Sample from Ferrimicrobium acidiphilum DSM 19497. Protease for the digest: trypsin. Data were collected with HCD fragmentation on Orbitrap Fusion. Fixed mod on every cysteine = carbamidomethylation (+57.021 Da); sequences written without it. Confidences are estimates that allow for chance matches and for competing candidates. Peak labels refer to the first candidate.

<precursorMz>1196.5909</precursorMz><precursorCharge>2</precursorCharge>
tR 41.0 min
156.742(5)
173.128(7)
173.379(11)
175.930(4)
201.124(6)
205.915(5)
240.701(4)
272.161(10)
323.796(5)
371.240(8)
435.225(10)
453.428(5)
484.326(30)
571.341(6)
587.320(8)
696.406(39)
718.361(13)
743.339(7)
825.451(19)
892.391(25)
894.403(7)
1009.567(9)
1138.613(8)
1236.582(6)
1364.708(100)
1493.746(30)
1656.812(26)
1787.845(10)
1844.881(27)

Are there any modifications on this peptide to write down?
Modifications to report: none.

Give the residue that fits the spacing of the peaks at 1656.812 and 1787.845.
Subtraction gives 131.033, which matches the residue mass of methionine (M) (131.040).

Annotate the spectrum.
ion	m/z
y3 +PVR	371.240
y4 +L	484.326
y6 +PD	696.406
y7 +E	825.451
y9 +AI	1009.567
y10 +E	1138.613
y12 +PE	1364.708
y13 +E	1493.746
y14 +Y	1656.812
y15 +M	1787.845
y16 +G	1844.881
b2 +TV	201.124
b3 +A	272.161
b4 +Y	435.225
b6-H2O	587.320
b7-H2O	718.361
a2	173.128

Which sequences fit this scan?
1. TVAYLGMYEPEEAIEPDLPVR	firm

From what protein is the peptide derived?
N-alpha-acetyl-L-2,4-diaminobutyric acid deacetylase (doeB, A0A0D8FQJ0), residues 212 to 232.

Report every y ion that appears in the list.
y3, y4, y6, y7, y9, y10, y12, y13, y14, y15 and y16.

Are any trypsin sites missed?
No.

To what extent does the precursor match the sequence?
Calculation gives m/z 1196.5907, hence an error of +0.2 ppm.